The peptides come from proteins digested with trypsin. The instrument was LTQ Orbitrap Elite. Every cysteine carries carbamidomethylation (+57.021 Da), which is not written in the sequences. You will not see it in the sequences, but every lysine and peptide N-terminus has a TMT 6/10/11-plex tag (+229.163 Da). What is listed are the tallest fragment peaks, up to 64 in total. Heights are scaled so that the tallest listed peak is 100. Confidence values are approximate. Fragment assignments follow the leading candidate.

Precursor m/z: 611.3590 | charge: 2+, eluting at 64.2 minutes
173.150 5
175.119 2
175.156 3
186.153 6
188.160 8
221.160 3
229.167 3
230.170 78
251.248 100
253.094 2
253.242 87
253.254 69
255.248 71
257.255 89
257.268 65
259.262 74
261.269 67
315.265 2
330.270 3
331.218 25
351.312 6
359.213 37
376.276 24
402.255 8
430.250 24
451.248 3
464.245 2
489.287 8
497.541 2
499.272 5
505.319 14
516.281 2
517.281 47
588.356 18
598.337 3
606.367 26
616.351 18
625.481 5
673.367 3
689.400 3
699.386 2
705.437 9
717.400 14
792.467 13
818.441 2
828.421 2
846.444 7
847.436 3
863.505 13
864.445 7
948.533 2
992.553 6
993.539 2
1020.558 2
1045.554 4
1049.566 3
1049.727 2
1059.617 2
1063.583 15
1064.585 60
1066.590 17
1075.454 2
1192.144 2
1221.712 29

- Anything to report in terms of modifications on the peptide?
  No modification to report.

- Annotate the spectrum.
  y1 +K 376.276, y2 +E 505.319, y3 +T 606.367, y4 +V 705.437, y5 +S 792.467, y6 +A 863.505, b1 +E 359.213, b2 +A 430.250, b3 +S 517.281, b4 +V 616.351, b5 +T 717.400, b6 +E 846.444, y3-H2O 588.356, b3-H2O 499.272, b4-H2O 598.337, b5-H2O 699.386, a1 331.218, a2 402.255, a3 489.287, a5 689.400, a6 818.441, p 1221.712, tag ion 230.170

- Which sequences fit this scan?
  EASVTEK
How sure: 99%
Competing matches: n/a

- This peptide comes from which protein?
  Advillin (MGAL_10B091153, A0A8B6C2D1), residues 198 to 204.